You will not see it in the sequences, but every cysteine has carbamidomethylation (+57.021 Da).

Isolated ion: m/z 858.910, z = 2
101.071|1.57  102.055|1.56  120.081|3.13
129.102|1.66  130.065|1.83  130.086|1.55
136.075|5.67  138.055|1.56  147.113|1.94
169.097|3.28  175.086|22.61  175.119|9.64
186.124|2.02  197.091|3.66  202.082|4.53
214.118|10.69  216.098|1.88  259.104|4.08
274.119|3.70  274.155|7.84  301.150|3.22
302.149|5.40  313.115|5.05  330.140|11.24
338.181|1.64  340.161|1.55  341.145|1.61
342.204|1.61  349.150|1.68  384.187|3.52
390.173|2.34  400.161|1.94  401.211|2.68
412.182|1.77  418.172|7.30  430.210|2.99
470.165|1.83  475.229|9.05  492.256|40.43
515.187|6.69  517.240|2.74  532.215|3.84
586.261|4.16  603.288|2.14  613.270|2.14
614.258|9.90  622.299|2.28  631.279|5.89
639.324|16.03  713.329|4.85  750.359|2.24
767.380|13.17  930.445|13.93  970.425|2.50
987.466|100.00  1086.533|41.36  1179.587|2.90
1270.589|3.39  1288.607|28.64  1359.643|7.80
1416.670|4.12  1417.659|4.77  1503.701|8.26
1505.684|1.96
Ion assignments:
mz,ion
175.12,y1
338.18,y2
492.26,y4
639.32,y5
767.38,y6
930.45,y7
987.47,y8
1086.53,y9
1288.61,y10
1359.64,y11
1416.67,y12
1503.70,y13
214.12,b2
301.15,b3
631.28,b6
475.23,y4-NH3
622.30,y5-NH3
750.36,y6-NH3
197.09,b2-NH3
340.16,b4-H2O
341.15,b4-NH3
412.18,b5-NH3
613.27,b6-H2O
614.26,b6-NH3
713.33,b7-NH3
186.12,a2
603.29,a6
202.08,NS internal
216.10,SGA internal
259.10,NSG internal
274.12,AW[+15.9949] internal
274.16,W[+15.9949]V-CO internal
302.15,W[+15.9949]V internal
330.14,NSGA internal
349.15,GYQ internal
418.17,SGAW[+15.9949] internal
430.21,GAW[+15.9949]V internal
101.07,imm(Q)
120.08,imm(F)
136.08,imm(Y)
Interpretation: VNSGAW[+15.9949]VGYQFPGYR - fairly high, 90%
Modifications: oxidation on W6; Molecular formula: C80H109N21O22; Calculated monoisotopic mass: 1715.8056 Da; Explained intensity: 82%; Bond coverage: 12 of 14; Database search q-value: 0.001; Residues whose order the peaks leave open: V1-N2, P12-G13

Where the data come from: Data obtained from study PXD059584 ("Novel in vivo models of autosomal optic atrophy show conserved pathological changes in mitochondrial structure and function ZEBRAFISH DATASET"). The sample analysed here came from Danio rerio. Recorded for this sample: material: larval heads. Digestion enzyme: trypsin. The measurements were made on Q Exactive. Fragment peaks have been charge-reduced to 1+ wherever their charge could be determined.